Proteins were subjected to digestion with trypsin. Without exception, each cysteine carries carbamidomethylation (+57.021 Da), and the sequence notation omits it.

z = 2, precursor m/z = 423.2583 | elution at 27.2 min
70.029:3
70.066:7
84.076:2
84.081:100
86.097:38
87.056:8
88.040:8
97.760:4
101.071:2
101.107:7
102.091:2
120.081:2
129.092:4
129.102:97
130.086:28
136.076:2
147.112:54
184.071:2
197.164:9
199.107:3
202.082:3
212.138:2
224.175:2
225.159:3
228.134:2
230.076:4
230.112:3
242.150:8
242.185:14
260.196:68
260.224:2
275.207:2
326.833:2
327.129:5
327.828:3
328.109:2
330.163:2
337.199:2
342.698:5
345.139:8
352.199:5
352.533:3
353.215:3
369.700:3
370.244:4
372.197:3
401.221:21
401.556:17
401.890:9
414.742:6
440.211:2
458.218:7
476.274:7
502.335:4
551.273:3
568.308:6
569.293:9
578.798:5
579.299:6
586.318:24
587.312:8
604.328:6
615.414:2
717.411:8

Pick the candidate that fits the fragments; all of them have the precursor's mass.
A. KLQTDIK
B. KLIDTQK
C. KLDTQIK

Answer: A
In terms of matched b and y ions, the counts are 8 for A, 4 for B and 6 for C.

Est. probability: 98%
Assigned peaks: [(147.112, "y1"), (260.196, "y2"), (476.274, "y4"), (604.328, "y5"), (717.411, "y6"), (242.185, "b2"), (370.244, "b3"), (586.318, "b5"), (129.102, "y1-H2O"), (130.086, "y1-NH3"), (224.175, "b2-H2O"), (225.159, "b2-NH3"), (353.215, "b3-NH3"), (568.308, "b5-H2O"), (569.293, "b5-NH3"), (101.107, "a1"), (414.742, "precursor-NH3^2+"), (230.112, "internal QT"), (242.150, "internal LQ"), (327.129, "internal QTD-H2O"), (330.163, "internal TDI"), (345.139, "internal QTD"), (84.081, "K-NH3 immonium"), (86.097, "L/I immonium"), (88.040, "D immonium"), (101.071, "Q immonium")]